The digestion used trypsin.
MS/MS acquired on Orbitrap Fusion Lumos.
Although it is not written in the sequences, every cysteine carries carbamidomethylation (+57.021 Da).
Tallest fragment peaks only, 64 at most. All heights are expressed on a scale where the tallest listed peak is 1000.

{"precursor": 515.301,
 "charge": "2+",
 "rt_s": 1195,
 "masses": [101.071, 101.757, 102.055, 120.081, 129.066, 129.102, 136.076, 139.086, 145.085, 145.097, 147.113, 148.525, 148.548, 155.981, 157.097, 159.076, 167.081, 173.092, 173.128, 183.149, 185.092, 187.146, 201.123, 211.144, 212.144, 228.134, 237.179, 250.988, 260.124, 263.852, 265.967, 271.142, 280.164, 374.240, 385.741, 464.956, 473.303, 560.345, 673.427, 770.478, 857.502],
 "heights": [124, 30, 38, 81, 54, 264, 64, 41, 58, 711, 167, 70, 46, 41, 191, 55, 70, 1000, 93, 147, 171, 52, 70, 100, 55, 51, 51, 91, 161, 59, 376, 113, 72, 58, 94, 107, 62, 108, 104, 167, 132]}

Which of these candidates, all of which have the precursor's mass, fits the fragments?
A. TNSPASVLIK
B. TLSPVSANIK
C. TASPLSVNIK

TASPLSVNIK, labeled C. For the b and y ions, the match counts are 1 for A, 2 for B and 10 for C.

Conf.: confident
Explained peaks: 129.102 [y1-H2O] | 145.097 [a2] | 147.113 [y1] | 157.097 [int SP-CO] | 159.076 [int AS] | 167.081 [int SP-H2O] | 173.092 [b2] | 173.128 [int LS-CO] | 183.149 [int PL-CO] | 185.092 [int SP] | 201.123 [int LS] | 211.144 [int PL] | 228.134 [int NI] | 260.124 [b3] | 374.240 [y3] | 385.741 [y7++] | 473.303 [y4] | 560.345 [y5] | 673.427 [y6] | 770.478 [y7] | 857.502 [y8]